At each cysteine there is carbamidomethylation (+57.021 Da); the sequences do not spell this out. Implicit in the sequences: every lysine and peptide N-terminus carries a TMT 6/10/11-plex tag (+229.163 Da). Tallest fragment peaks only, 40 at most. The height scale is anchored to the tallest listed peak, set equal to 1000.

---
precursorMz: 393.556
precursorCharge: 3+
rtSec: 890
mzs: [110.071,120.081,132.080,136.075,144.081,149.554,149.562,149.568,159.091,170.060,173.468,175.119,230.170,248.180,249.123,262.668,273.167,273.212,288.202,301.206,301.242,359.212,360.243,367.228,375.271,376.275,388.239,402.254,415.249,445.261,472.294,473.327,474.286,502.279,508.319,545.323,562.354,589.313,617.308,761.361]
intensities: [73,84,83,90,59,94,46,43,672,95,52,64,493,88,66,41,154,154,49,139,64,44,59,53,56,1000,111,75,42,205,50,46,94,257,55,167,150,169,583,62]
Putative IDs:
1. ASGGDWK 98%
Modified residues: only the fixed ones; Elemental formula: C47[13C]8H85N11[15N]2O15; Calculated mass: 1177.6497 Da; Share of listed intensity explained: 74%; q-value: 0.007; Taxon: Chaetomium thermophilum; Measured neutral mass: 1177.646 Da
Peaks accounted for: 376.275: y(1), 159.091: imm. W, 617.308: b(5), 230.170: cleaved tag, 502.279: b(4), 445.261: b(3), 589.313: a(5), 545.323: y(2)-NH3, 273.167: y(2)-NH3²⁺, 273.212: a(1), 562.354: y(2), 301.206: b(1), 388.239: b(2), 474.286: a(4), 360.243: a(2)

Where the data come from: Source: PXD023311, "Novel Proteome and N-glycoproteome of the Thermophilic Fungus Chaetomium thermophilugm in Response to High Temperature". The sample was obtained from Thermochaetoides thermophila. Recorded for this sample: strain: CGMCC 3.17990; material: mycelium; medium: CCM medium; time: 3 days growth; temperature: 30, 50 and 55 °C mixed in one TMT set; fraction: 2. The proteins were cleaved with trypsin. Mass spectrometer Q Exactive Plus, fragmentation HCD.